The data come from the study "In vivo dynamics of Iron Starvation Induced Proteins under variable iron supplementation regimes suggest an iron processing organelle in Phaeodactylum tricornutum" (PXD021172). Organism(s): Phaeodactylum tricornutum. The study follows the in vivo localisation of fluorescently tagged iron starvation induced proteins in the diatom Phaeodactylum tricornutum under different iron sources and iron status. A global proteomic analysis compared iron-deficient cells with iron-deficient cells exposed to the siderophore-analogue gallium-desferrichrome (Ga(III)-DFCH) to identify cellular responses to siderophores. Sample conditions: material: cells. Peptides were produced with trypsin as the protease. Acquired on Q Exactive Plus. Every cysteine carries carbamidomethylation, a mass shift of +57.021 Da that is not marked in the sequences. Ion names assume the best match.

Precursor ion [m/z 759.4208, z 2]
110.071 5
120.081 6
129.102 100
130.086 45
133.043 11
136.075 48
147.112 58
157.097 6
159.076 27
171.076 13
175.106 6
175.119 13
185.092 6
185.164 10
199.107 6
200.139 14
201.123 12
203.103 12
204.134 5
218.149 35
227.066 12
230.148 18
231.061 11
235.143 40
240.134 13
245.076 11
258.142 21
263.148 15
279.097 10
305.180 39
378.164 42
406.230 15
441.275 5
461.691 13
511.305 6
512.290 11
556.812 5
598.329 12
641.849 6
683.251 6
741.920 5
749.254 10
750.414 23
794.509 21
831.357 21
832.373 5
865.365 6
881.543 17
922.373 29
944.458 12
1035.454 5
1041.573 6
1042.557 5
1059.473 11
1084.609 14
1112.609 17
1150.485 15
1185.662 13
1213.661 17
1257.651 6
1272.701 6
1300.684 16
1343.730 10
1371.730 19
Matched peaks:
ion	m/z
y1	147.112
y2	218.149
y3	305.180
y4	406.230
b7	794.509
b8	881.543
b8(2+)	441.275
b9	1041.573
b10	1112.609
b10(2+)	556.812
b11	1213.661
b12	1300.684
b13	1371.730
y1-H2O	129.102
y1-NH3	130.086
y2-H2O	200.139
y2-NH3	201.123
y11-H2O	1185.662
b9-H2O(2+)	512.290
b11-H2O(2+)	598.329
b12-H2O(2+)	641.849
a10	1084.609
a12	1272.701
a13	1343.730
prec-H2O(2+)	750.414
imm C(cam)	133.043
What it could be:
* NSIK[+42.0470]PIVSCATSAK [85%]
Elemental formula: C65H116N18O21S | Theoretical neutral mass: 1516.8283 Da | Intensity explained: 52% | Protein match: Complex I-75kD (nad11-a, F1DGQ2) | Precursor neutral mass: 1516.827 Da | Stretches of unproven order: N1-V7